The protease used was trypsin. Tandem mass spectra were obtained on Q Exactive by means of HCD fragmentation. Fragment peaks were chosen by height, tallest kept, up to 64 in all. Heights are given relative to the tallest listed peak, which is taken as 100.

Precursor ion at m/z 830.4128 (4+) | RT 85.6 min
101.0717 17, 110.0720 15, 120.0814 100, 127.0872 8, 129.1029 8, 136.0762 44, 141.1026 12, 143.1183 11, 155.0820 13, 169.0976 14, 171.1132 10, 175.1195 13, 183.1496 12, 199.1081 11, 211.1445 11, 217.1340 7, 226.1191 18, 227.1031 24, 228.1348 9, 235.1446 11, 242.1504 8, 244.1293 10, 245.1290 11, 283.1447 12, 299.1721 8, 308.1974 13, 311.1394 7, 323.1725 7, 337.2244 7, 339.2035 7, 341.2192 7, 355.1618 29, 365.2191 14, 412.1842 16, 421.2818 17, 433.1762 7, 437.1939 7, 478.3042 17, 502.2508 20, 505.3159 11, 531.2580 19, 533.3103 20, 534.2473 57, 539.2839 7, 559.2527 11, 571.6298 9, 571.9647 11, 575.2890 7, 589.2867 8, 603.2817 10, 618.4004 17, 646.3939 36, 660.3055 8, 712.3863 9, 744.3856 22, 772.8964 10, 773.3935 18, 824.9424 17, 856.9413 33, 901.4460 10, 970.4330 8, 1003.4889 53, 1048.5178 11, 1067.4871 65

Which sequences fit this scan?
  VAM[Oxidation]DGLGLQFPEQGFPAGPPLLPPHM[Oxidation]GGHYR	very high, 99%

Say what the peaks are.
101.0717: imm. Q | 110.0720: imm. H | 120.0814: imm. F | 127.0872: int(GP-CO) | 136.0762: imm. Y | 141.1026: int(PA-CO) | 143.1183: a2 | 155.0820: int(GP) | 169.0976: int(PA) | 171.1132: b2 | 175.1195: y1 | 183.1496: int(PL-CO) | 199.1081: int(PE-CO) | 211.1445: int(PL) | 217.1340: int(FP-CO) | 226.1191: int(PAG) | 227.1031: int(PE) | 228.1348: int(GLG) | 242.1504: int(LQ) | 245.1290: int(FP) | 299.1721: int(GLQ) | 308.1974: int(PPL) | 323.1725: int(PAGP) | 341.2192: int(GLGL) | 355.1618: int(PEQ) | 365.2191: int(GPPL) | 412.1842: int(PEQG) | 421.2818: int(PPLL) | 433.1762: b4 | 437.1939: y7^2 | 502.2508: y9-CH4SO^2 | 533.3103: int(PAGPPL) | 534.2473: y9^2 | 539.2839: y15^3 | 559.2527: int(PEQGF) | 571.6298: y16^3 | 571.9647: y16^3 M+1 | 575.2890: a6 | 589.2867: y5 | 603.2817: b6 | 660.3055: b7 | 712.3863: y13-CH4SO^2 | 744.3856: y13^2 | 772.8964: y14^2 | 773.3935: b8 | 824.9424: y16-CH4SO^2 | 856.9413: y16^2 | 901.4460: b9 | 970.4330: y8 | 1003.4889: y9-CH4SO | 1048.5178: b10 | 1067.4871: y9

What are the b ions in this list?
b2, b4, b6, b7, b8, b9 and b10.